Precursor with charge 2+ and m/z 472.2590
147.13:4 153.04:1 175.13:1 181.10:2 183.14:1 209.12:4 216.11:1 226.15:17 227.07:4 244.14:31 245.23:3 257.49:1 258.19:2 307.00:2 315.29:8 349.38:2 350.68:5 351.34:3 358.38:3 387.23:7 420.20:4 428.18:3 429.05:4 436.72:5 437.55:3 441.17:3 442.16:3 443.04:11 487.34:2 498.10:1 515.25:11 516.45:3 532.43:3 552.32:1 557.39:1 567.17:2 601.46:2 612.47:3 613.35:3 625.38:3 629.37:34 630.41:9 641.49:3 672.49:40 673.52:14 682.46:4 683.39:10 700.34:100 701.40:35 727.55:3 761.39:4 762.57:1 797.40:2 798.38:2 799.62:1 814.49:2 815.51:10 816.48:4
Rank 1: [Delta:H(2)C(2)]-RGFQNAPK (highly likely)
Mods: an acetaldehyde adduct on the N-terminus | Error: -0.1 ppm | Bonds covered: 6 of 7 | Taxon: Bacillus subtilis | Observed mass: 942.503 Da
Peak labels:
147.13	y1
226.15	y2-18
244.14	y2
315.29	y3
387.23	b3
515.25	b4
629.37	b5
630.41	b5 13C
682.46	b6-18
683.39	b6-17
700.34	b6
701.40	b6 13C
761.39	y7
762.57	y7 13C
797.40	b7

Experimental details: Species of origin: Bacillus subtilis subsp. subtilis str. 168. Sample conditions: strain: 168; material: cells; medium: LB; extract: anti-FLAG affinity pull-down, in-gel tryptic digest. Digestion was done with trypsin. MS/MS acquired on Q Exactive Plus. Fragment m/z values are accurate only to about 0.5.